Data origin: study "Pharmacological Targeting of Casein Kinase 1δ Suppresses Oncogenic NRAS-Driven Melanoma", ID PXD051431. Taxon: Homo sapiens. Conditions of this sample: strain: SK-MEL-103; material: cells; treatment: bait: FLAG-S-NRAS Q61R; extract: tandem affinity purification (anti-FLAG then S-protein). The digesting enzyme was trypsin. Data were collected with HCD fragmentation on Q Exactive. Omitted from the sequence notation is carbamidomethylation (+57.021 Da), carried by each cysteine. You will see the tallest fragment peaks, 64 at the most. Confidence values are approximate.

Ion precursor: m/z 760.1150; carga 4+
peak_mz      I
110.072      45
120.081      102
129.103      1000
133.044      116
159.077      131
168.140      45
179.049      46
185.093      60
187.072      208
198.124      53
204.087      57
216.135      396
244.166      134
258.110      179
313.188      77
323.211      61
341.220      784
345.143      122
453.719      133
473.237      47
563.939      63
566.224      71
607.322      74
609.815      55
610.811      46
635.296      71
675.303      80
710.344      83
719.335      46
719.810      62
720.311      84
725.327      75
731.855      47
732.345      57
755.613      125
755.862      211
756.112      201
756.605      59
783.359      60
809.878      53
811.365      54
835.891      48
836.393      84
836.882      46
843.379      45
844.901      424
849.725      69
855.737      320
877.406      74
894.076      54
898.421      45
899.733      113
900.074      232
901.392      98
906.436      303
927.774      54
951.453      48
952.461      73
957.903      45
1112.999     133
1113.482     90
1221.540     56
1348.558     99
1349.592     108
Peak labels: y2 +PK (244.166), y3 +P (341.220), y5 +HE (607.322), y8 +PSD (906.436), y8²⁺ (453.719), y11²⁺ +PSK (609.815), y14²⁺ +GGS (710.344), y17²⁺ +PGD (844.901), y19²⁺ +SK (952.461), y22³⁺ +GSF (732.345), y26³⁺ (855.737), y27³⁺ +K (898.421), b2 +DA (187.072), b3 +A (258.110), b4 +S (345.143), b5 +K (473.237), b9 (843.379), b13 (1221.540), b17²⁺ (809.878), b28³⁺ (899.733), y1-H2O (129.103), y3-H2O (323.211), y17-H2O²⁺ (835.891), y17-NH3²⁺ (836.393), b20-H2O²⁺ (901.392), a2 (159.077), prec-H2O⁴⁺ (755.613), prec-NH3⁴⁺ (755.862), int PS (185.093), int SK-H2O (198.124), int SK (216.135), int SKP (313.188), int PSDHE (566.224), Imm-H (110.072), Imm-F (120.081), prec-NH3⁴⁺ M+1 (756.112), b28³⁺ M+1 (900.074)
Best candidate: DAASKPSGEGSFSKPGDGGSPSKPSDHEPPK, 0.90
Modifications: none | Chemical formula: C128H197N37O49 | Error: +8.2 ppm | Intensity explained: 77% | Bonds covered: 14 of 30 | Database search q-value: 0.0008 | From protein: Insulin receptor substrate 4 (IRS4, O14654) | Order taken from the database: D1-A2, P6-E9, G10-F12, P15-D17, G18-S20, P21-K23, P24-D26, H27-E28, P30-K31